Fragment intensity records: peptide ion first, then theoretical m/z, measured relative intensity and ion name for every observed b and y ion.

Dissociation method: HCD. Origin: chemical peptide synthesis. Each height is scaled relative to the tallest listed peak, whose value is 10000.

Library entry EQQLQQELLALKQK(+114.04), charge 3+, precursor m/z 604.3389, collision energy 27
258.108:2100 = b2
261.156:1200 = y1
315.700:400 = y4(2+)
351.219:1300 = y5(2+)
386.167:1400 = b3
389.214:1700 = y2
407.761:1200 = y6(2+)
464.303:400 = y7(2+)
499.251:3000 = b4
517.309:4299 = y3
592.854:1300 = y9(2+)
627.310:1200 = b5
630.393:6001 = y4
656.883:2000 = y10(2+)
701.430:10000 = y5
713.425:1801 = y11(2+)
755.368:900 = b6
777.454:1801 = y12(2+)
814.515:7100 = y6
884.411:4199 = b7
927.599:2100 = y7
997.495:2300 = b8
1056.641:1100 = y8
1110.579:400 = b9

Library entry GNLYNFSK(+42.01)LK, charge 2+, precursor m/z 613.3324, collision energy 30
147.113:1100 = y1
172.072:6802 = b2
260.197:800 = y2
285.156:4800 = b3
430.302:1200 = y3
448.219:300 = b4
471.258:100 = y7(2+)
517.334:3101 = y4
527.800:300 = y8(2+)
584.822:400 = y9(2+)
664.403:5698 = y5
778.446:10000 = y6
941.509:7300 = y7
1054.593:1500 = y8

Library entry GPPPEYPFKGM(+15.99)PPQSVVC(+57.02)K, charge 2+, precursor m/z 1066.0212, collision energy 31
155.081:8999 = b2
252.134:3601 = b3
307.143:8701 = y2
406.212:4800 = y3
478.230:1801 = b5
505.280:900 = y4
592.312:1801 = y5
641.293:6401 = b6
817.424:700 = y7
914.476:10000 = y8
988.984:3999 = y17(2+)
1013.509:900 = b9
1037.510:500 = y18(2+)
1118.533:2200 = y10
1217.566:2600 = b11
1490.749:1899 = y13